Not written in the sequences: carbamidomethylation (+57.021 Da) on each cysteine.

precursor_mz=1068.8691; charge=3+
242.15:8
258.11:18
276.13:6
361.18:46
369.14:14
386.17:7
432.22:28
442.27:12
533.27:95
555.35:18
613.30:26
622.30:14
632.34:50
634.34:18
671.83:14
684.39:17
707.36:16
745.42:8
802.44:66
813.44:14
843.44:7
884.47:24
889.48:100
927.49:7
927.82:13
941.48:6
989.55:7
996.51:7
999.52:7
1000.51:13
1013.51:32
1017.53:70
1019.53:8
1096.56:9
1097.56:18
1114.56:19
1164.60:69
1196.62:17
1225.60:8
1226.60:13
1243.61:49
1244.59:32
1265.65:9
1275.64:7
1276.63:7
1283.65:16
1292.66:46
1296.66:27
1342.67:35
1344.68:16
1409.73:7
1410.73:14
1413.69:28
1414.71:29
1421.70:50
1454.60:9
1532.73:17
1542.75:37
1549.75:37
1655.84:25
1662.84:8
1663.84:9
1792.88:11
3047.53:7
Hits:
1. KAEIIEEAETEVAEIQEQFQSGLVTAGER, 99%
PTMs: none; Molecular formula: C137H222N36O52; Monoisotopic mass: 3203.5834 Da; Intensity explained: 79%; Backbone bonds with an ion: 23 of 28; Precursor neutral mass: 3203.585 Da; Order taken from the database: K1-I4, G27-R29
Labelled peaks:
| m/z | ion |
|---|---|
| 889.48 | y9 |
| 533.27 | y5 |
| 1017.53 | y10 |
| 1164.60 | y11 |
| 802.44 | y8 |
| 632.34 | y6 |
| 1421.70 | y13 |
| 1243.61 | b11 |
| 361.18 | y3 |
| 1292.66 | y12 |
| 1542.75 | b14 |
| 1549.75 | y14 |
| 1342.67 | b12 |
| 1013.51 | b9 |
| 1413.69 | b13 |
| 432.22 | y4 |
| 613.30 | b11-H2O(2+) |
| 1655.84 | b15 |
| 884.47 | b8 |
| 1114.56 | b10 |
| 258.11 | int. QE |
| 555.35 | b5 |
| 684.39 | b6 |
| 1532.73 | y14-NH3 |
| 707.36 | b13(2+) |
| 671.83 | b12(2+) |
| 622.30 | b11(2+) |
| 813.44 | b7 |
| 1226.60 | b11-NH3 |
| 1000.51 | y10-NH3 |
| 442.27 | b4 |
| 1096.56 | y20(2+) |
| 1663.84 | y15 isotope |
| 242.15 | int. IQ |
| 1225.60 | b11-H2O |
| 1662.84 | y15 |
| 745.42 | y7 |
| 1275.64 | y12-NH3 |
| 386.17 | int. QEQ |
| 999.52 | y10-H2O |
| 276.13 | int. QF |

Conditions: Digestion enzyme: trypsin. MS/MS on Q Exactive HF, fragmentation by HCD.